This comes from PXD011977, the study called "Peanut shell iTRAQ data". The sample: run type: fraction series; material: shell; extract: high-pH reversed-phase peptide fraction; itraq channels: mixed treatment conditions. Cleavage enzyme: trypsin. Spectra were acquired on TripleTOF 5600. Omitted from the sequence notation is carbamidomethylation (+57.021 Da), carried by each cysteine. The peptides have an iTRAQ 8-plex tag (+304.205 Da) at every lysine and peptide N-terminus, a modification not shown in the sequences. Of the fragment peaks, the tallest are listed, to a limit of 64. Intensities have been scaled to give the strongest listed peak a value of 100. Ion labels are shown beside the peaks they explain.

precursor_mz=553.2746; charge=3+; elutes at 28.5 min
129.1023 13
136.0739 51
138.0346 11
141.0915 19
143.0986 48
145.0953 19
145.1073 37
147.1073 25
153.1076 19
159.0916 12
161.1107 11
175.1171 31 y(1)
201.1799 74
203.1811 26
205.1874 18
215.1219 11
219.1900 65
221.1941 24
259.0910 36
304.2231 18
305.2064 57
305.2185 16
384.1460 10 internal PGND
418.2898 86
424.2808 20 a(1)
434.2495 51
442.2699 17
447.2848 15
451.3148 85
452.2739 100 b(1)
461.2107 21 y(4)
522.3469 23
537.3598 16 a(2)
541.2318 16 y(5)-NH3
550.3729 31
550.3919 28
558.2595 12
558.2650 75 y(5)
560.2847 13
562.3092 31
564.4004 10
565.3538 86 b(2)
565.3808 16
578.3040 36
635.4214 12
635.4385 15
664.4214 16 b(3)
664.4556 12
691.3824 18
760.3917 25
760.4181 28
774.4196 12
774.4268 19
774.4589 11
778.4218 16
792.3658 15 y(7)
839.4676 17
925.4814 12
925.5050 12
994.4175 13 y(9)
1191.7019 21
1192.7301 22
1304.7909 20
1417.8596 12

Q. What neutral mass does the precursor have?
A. Neutral mass = 3 × (m/z − 1.00728) = 1656.802 Da.

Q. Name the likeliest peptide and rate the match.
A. FLVSDSFPGNDR (confidence 0.99)